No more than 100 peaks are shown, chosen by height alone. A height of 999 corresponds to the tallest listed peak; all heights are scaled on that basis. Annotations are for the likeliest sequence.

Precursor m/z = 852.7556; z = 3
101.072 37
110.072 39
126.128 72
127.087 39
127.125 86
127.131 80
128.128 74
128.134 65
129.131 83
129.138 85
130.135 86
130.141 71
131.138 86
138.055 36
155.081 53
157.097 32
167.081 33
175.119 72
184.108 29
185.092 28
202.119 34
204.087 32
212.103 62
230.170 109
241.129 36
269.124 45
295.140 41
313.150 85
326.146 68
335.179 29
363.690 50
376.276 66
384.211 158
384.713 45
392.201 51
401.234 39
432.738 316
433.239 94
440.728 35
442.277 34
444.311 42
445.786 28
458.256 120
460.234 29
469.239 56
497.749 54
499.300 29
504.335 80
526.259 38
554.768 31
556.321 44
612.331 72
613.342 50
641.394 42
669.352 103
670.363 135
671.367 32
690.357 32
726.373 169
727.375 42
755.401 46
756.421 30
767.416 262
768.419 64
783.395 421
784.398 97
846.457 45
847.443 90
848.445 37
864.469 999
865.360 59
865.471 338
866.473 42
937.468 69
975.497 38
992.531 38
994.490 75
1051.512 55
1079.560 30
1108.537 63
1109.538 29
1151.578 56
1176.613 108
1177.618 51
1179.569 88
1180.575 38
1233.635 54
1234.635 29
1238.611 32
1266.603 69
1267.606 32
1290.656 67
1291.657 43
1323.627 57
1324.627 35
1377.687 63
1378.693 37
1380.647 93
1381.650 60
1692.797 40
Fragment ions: imm. Q (101.072), reporter ion (126.128), internal GP-28 (127.087), reporter ion (127.125), reporter ion (127.131), reporter ion (128.128), reporter ion (128.134), reporter ion (129.131), reporter ion (129.138), reporter ion (130.135), reporter ion (130.141), reporter ion (131.138), internal GP (155.081), internal PS-28 (157.097), internal PS-18 (167.081), y1 (175.119), internal PS (185.092), internal GGP (212.103), tag ion (230.170), internal GGGP (269.124), internal PSQ-18 (295.140), internal PSQ (313.150), internal PGGGG (326.146), y9^2 (384.211), y9^2 13C (384.713), b3 (401.234), y10^2 (432.738), y10^2 13C (433.239), y4 (442.277), b4 (458.256), y5 (499.300), y6 (556.321), b6 (612.331), y7 (613.342), b7 (669.352), y8 (670.363), y8 13C (671.367), b8 (726.373), b8 13C (727.375), a9 (755.401), y9 (767.416), y9 13C (768.419), b9 (783.395), b9 13C (784.398), y10-17 (847.443), y10-17 13C (848.445), y10 (864.469), y10 13C (865.471), y10 13C2 (866.473), b11 (937.468), y11-17 (975.497), y11 (992.531), b12 (994.490), b13 (1051.512), y12 (1079.560), b14 (1108.537), b14 13C (1109.538), a15 (1151.578), y13 (1176.613), y13 13C (1177.618), b15 (1179.569), b15 13C (1180.575), y14 (1233.635), y14 13C (1234.635), a16 (1238.611), b16 (1266.603), b16 13C (1267.606), y15 (1290.656), y15 13C (1291.657), b17 (1323.627), b17 13C (1324.627), y16 (1377.687), y16 13C (1378.693), b18 (1380.647), b18 13C (1381.650), b21 (1692.797)
Plausible peptides:
  (+229.16)-GGGGPGGGGPGGGGASGGPSQPPGGGGPGIR: 0.99
PTMs: a TMT 6/10/11-plex tag on the N-terminus
Chemical formula: C102[13C]4H167N36[15N]O37
Theoretical neutral mass: 2555.2428 Da
Error: +0.8 ppm
Cleavages seen: 24 of 30
Protein match: Far upstream element-binding protein 2 (Khsrp, Q99PF5)

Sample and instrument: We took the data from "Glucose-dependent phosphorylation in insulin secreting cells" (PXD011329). This one is from Rattus norvegicus. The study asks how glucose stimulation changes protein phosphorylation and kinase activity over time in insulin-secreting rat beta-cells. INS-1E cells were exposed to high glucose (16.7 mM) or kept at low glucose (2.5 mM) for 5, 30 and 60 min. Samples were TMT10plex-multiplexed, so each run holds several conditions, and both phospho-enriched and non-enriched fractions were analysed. Digestion enzyme: trypsin. MS instrument: LTQ Orbitrap Elite.